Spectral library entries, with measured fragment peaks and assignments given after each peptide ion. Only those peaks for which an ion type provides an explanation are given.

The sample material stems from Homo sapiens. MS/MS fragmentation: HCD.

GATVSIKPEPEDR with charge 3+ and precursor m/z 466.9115
    173.13 Th, 27 <internal TV-CO>
    175.12 Th, 8 <y1>
    201.12 Th, 5 <internal TV>
    212.10 Th, 8 <b3-H2O>
    230.11 Th, 9 <b3>
    258.62 Th, 9 <y4^2+>
    290.15 Th, 16 <y2>
    311.17 Th, 5 <b4-H2O>
    362.66 Th, 3 <y6-H2O^2+>
    371.67 Th, 4 <y6^2+>
    398.20 Th, 3 <b5-H2O>
    435.72 Th, 18 <y7^2+>
    460.90 Th, 10 <p-H2O^3+>
    516.24 Th, 28 <y4>
    535.78 Th, 40 <y9^2+>
    585.31 Th, 20 <y10^2+>
    635.83 Th, 8 <y11^2+>
    645.28 Th, 3 <y5>
    742.33 Th, 100 <y6>
    870.43 Th, 9 <y7>
Probability correct: 0.99

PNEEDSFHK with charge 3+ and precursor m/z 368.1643
    110.07 Th, 100 <immonium H>
    120.08 Th, 96 <immonium F>
    129.10 Th, 18 <y1-H2O>
    130.09 Th, 20 <y1-NH3>
    147.11 Th, 28 <y1>
    207.11 Th, 48 <internal SF-CO>
    212.10 Th, 60 <b2>
    226.08 Th, 16 <internal NE-H2O>
    235.11 Th, 17 <internal SF>
    244.09 Th, 18 <internal NE>
    259.64 Th, 48 <y4^2+>
    266.16 Th, 27 <y2-H2O>
    284.17 Th, 66 <y2>
    285.13 Th, 58 <internal FH>
    317.15 Th, 11 <y5^2+>
    341.15 Th, 64 <b3>
    354.15 Th, 12 <internal SFH-H2O>
    372.17 Th, 14 <internal SFH>
    431.24 Th, 25 <y3>
    437.19 Th, 44 <y7-H2O^2+>
    470.19 Th, 17 <b4>
    518.27 Th, 46 <y4>
    585.22 Th, 16 <b5>
    633.30 Th, 40 <y5>
    762.34 Th, 20 <y6>
Probability correct: 0.99

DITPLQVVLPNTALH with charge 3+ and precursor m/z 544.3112
    156.08 Th, 26 <y1>
    183.15 Th, 10 <internal PL-CO>
    199.14 Th, 4 <internal VV>
    201.12 Th, 100 <a2>
    211.14 Th, 10 <internal PL>
    212.10 Th, 5 <internal PN>
    229.12 Th, 33 <b2>
    269.16 Th, 14 <y2>
    295.14 Th, 3 <internal PNT-H2O>
    313.15 Th, 10 <internal PNT>
    326.67 Th, 35 <y6^2+>
    330.17 Th, 4 <b3>
    339.20 Th, 32 <internal PLQ>
    340.20 Th, 6 <y3>
    383.21 Th, 5 <y7^2+>
    438.27 Th, 12 <internal PLQV>
    440.25 Th, 12 <internal TPLQ>
    441.24 Th, 10 <y4>
    497.27 Th, 16 <internal PNTAL>
    537.33 Th, 12 <internal PLQVV>
    555.29 Th, 6 <y5>
    634.33 Th, 4 <y6-H2O>
    635.32 Th, 4 <y6-NH3>
    652.34 Th, 70 <y6>
    668.36 Th, 5 <b6>
    749.42 Th, 11 <b7-H2O>
    765.43 Th, 22 <y7>
    767.42 Th, 15 <b7>
    864.49 Th, 14 <y8>
    963.57 Th, 4 <y9>
Probability correct: 0.99

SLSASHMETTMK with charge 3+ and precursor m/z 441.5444
    110.07 Th, 13 <immonium H>
    129.10 Th, 22 <y1-H2O>
    130.09 Th, 15 <y1-NH3>
    131.08 Th, 9 <internal SA-CO>
    147.11 Th, 22 <y1>
    159.08 Th, 7 <internal SA>
    173.13 Th, 100 <a2>
    183.11 Th, 6 <b2-H2O>
    201.13 Th, 12 <b2>
    225.10 Th, 6 <internal SH>
    278.15 Th, 8 <y2>
    383.17 Th, 5 <internal SASH>
    439.20 Th, 19 <y7^2+>
    473.71 Th, 4 <y8-H2O^2+>
    480.25 Th, 6 <y4>
    482.72 Th, 17 <y8^2+>
    518.24 Th, 9 <y9^2+>
    552.75 Th, 6 <y10-H2O^2+>
    561.75 Th, 36 <y10^2+>
    609.30 Th, 9 <y5>
    740.34 Th, 20 <y6>
    964.42 Th, 8 <y8>
Probability correct: 0.99

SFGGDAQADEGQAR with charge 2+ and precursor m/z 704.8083
    102.06 Th, 7 <immonium E>
    120.08 Th, 16 <immonium F>
    175.12 Th, 25 <y1>
    200.10 Th, 14 <internal AQ>
    207.11 Th, 100 <a2>
    230.08 Th, 14 <internal GGD>
    235.11 Th, 27 <b2>
    246.16 Th, 11 <y2>
    292.13 Th, 7 <b3>
    301.11 Th, 10 <internal GGDA>
    377.15 Th, 8 <internal FGGD>
    431.24 Th, 24 <y4>
    446.17 Th, 8 <b5-H2O>
    464.18 Th, 6 <b5>
    560.28 Th, 29 <y5>
    675.30 Th, 28 <y6>
    746.34 Th, 55 <y7>
    857.38 Th, 12 <y8-NH3>
    874.40 Th, 29 <y8>
    945.44 Th, 27 <y9>
    1117.48 Th, 7 <y11>
    1174.51 Th, 32 <y12>
Probability correct: 0.99

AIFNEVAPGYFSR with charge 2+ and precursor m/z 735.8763
    120.08 Th, 90 <immonium F>
    136.08 Th, 36 <immonium Y>
    143.12 Th, 14 <internal VA-CO>
    155.08 Th, 11 <internal PG>
    157.13 Th, 39 <a2>
    158.09 Th, 9 <y1-NH3>
    171.11 Th, 16 <internal VA>
    175.12 Th, 14 <y1>
    185.13 Th, 35 <b2>
    226.08 Th, 10 <internal NE-H2O>
    244.09 Th, 21 <internal NE>
    262.12 Th, 31 <internal FN>
    318.14 Th, 19 <internal PGY>
    343.16 Th, 12 <internal NEV>
    391.16 Th, 24 <internal FNE>
    575.28 Th, 10 <b5>
    709.33 Th, 13 <y6-NH3>
    726.36 Th, 100 <y6>
    779.38 Th, 5 <y7-H2O>
    797.40 Th, 97 <y7>
    896.46 Th, 52 <y8>
    1025.50 Th, 19 <y9>
    1139.55 Th, 21 <y10>
    1286.61 Th, 10 <y11>
    1287.61 Th, 10 <y11 isotope>
Probability correct: 0.99